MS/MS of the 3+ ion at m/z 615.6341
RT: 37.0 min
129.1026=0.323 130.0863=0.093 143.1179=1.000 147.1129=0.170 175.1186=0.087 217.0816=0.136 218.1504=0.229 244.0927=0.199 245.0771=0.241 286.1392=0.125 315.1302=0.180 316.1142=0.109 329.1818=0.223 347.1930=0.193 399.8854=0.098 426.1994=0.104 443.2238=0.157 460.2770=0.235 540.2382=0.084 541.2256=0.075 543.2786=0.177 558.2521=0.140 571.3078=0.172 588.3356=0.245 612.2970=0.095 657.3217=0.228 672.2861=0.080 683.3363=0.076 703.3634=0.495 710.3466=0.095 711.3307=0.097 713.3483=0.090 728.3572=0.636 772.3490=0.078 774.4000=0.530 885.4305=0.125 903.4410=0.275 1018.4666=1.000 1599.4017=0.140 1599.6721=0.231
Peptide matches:
  (cam)-LDKENAVDEADQLEAK: moderate, 75%
Ions assigned: a1 143.12; y9 1018.47; b6 728.36; y7 774.40; y6 703.36; y1-H2O 129.10; y8 903.44; y5 588.34; internal-DE 245.08; y4 460.28; y2 218.15; b5 657.32; y3-H2O 329.18; internal-EN 244.09; y3 347.19; internal-ENA 315.13; b4 543.28; y5-NH3 571.31; y1 147.11; y8-H2O++ 443.22; internal-DE-CO 217.08; y8-H2O 885.43; b2 286.14; internal-DEA 316.11; b6-NH3 711.33; b6-H2O 710.35; y1-NH3 130.09

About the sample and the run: This one is from Schistosoma mansoni. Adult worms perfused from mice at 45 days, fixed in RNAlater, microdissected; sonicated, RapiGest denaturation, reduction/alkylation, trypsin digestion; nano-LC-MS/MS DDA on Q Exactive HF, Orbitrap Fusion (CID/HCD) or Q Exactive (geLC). Conditions of this sample: material: esophageal fragment; time: adult, 45 days after mouse infection. Proteolytic enzyme: trypsin.